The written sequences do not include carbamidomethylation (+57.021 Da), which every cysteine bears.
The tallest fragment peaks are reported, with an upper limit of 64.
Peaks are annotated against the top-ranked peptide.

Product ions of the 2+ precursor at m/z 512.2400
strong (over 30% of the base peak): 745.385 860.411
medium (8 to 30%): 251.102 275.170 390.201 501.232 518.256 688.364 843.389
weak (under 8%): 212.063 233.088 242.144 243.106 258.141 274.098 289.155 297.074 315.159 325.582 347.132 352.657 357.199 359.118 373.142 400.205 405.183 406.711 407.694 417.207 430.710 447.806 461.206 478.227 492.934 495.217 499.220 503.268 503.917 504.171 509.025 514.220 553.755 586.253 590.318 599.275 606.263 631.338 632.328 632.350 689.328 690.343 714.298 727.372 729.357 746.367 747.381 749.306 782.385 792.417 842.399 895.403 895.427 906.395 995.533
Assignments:
* 251.102 = a2
* 258.141 = y2-NH3
* 275.170 = y2
* 390.201 = y3
* 430.710 = y8++
* 501.232 = y4-NH3
* 518.256 = y4
* 631.338 = y5
* 688.364 = y6
* 727.372 = y7-H2O
* 745.385 = y7
* 749.306 = b7
* 842.399 = y8-H2O
* 843.389 = y8-NH3
* 860.411 = y8
Rank 1: YDGGIQDQK
Est. probability: 0.99
Mods: none
Molecular formula: C43H66N12O17
Calculated mass: 1022.4669 Da
Explained intensity: 65%
Bond coverage: 7 of 8
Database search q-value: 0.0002
From protein: Transcription regulator TrmB N-terminal domain-containing protein (NEF87_001274, A0ABY6HQY6)
Protein positions: 339-347
Precursor neutral mass: 1022.465 Da
Stretches of unproven order: Q8-K9

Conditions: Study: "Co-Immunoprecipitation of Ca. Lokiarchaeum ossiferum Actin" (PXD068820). The sample was sourced from Candidatus Lokiarchaeum ossiferum. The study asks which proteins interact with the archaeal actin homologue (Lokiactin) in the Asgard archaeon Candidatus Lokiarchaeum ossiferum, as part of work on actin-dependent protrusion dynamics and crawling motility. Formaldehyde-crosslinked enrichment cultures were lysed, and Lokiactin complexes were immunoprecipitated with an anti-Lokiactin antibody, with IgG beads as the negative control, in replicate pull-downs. Sample conditions: material: formaldehyde-crosslinked cell lysate; treatment: anti-Lokiactin antibody pull-down; extract: immunoprecipitation, on-bead digest. Proteins were cut into peptides with trypsin. Mass spectrometer: timsTOF HT.